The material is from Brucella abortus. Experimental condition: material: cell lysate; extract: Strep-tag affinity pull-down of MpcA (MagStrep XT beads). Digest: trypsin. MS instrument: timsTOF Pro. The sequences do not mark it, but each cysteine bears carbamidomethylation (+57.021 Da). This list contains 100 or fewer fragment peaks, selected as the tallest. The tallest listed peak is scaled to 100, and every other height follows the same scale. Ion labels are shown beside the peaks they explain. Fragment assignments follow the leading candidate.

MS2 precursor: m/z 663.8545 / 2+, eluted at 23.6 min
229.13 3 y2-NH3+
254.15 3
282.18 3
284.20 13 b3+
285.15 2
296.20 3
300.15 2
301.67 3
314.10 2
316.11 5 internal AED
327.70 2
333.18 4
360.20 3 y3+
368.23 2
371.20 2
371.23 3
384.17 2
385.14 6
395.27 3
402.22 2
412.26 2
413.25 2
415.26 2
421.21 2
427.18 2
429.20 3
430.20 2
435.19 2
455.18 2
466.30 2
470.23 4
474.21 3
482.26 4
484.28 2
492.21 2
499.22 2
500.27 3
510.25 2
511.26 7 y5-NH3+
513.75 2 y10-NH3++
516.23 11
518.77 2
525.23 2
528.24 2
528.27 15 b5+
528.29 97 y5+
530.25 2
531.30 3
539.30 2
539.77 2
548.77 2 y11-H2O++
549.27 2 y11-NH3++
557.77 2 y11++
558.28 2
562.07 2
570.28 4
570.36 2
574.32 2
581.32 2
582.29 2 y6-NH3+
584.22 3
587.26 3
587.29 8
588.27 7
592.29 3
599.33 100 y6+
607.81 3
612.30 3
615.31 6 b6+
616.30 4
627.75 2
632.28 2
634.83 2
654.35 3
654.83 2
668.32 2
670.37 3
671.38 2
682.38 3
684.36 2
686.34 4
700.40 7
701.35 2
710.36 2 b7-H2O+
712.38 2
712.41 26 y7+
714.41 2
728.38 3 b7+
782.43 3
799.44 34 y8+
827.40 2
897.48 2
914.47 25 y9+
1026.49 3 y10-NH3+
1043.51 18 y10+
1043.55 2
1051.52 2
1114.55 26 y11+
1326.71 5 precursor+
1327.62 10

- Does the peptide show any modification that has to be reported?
  Negative.

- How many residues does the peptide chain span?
  Length: 13 residues.

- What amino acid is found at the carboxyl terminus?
  Residue: arginine (R).

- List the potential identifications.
  LVAEDSLAPANAR (prob. 99%)